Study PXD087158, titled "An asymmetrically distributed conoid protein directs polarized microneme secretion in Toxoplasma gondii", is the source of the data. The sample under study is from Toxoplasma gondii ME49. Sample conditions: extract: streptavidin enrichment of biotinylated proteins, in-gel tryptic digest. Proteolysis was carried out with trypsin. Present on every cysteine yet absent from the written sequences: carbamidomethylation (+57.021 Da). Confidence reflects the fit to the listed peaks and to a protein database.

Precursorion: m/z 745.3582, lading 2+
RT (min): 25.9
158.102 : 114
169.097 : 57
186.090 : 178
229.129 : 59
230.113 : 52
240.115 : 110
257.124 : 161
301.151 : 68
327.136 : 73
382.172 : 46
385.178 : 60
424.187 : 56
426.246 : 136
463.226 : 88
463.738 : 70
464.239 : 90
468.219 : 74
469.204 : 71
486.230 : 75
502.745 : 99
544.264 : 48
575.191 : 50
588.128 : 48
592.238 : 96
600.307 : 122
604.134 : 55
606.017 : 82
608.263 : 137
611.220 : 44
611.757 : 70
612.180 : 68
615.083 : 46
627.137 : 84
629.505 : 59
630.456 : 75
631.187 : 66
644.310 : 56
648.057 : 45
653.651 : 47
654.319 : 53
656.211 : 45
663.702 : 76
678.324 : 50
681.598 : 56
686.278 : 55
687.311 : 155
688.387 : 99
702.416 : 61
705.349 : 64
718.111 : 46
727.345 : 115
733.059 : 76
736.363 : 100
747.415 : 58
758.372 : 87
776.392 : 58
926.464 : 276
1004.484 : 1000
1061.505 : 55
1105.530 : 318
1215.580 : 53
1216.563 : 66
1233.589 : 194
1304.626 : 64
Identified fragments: 186.090 = b2+ | 229.129 = a3+ | 230.113 = QT internal | 257.124 = b3+ | 301.151 = AQT internal | 463.226 = y5+ | 468.219 = b5-H2O+ | 469.204 = b5-NH3+ | 486.230 = b5+ | 502.745 = y10++ | 544.264 = y11-H2O++ | 644.310 = y13-NH3++ | 705.349 = y7+ | 758.372 = y8-H2O+ | 776.392 = y8+ | 1004.484 = y10+ | 1105.530 = y11+ | 1215.580 = y12-H2O+ | 1216.563 = y12-NH3+ | 1233.589 = y12+ | 1304.626 = y13+
ID: NAAQTPMAIEGGSSR
Certainty: 99%
Alternatives: none in contention
Calculated mass: 1488.6991 Da | Precursor error: +1.8 ppm | Matched intensity: 46% | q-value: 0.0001 | Protein: Heat shock protein HSP28 (HSP28, S8F5A4)